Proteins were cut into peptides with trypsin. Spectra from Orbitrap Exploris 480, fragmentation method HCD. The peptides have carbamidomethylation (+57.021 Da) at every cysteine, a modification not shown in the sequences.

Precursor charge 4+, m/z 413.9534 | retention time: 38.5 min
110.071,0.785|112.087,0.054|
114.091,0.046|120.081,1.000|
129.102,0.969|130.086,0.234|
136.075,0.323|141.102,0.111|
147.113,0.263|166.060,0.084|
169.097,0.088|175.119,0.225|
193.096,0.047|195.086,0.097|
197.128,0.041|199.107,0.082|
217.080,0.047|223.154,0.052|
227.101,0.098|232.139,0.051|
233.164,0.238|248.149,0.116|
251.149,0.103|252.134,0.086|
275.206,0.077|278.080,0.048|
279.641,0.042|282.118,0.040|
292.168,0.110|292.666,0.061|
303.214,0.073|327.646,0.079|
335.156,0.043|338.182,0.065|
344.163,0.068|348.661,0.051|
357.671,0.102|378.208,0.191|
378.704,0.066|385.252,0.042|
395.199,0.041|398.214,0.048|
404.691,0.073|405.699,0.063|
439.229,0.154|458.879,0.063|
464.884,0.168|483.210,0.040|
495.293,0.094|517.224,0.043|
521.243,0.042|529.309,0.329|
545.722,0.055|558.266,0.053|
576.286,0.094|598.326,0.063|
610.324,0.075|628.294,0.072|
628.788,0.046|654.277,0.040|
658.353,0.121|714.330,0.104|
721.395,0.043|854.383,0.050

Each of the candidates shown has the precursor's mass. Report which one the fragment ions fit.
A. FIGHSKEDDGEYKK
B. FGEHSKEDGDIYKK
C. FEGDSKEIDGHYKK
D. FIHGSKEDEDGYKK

Choice D (FIHGSKEDEDGYKK). Matched b and y fragment ions: 4 for A, 2 for B, 2 for C and 9 for D.

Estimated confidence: very high, 99%
Ion assignments:
120.081 → imm(F)
129.102 → y1-H2O+
110.071 → imm(H)
136.075 → imm(Y)
147.113 → y1+
233.164 → a2+
130.086 → y1-NH3+
464.884 → y12+++
248.149 → y4++
251.149 → int. IH
195.086 → int. HG
495.293 → y4+
275.206 → y2+
610.324 → y5+
628.294 → y11++
223.154 → int. IH-CO
854.383 → y7+
398.214 → b3+
483.210 → y8-H2O++
282.118 → int. HGS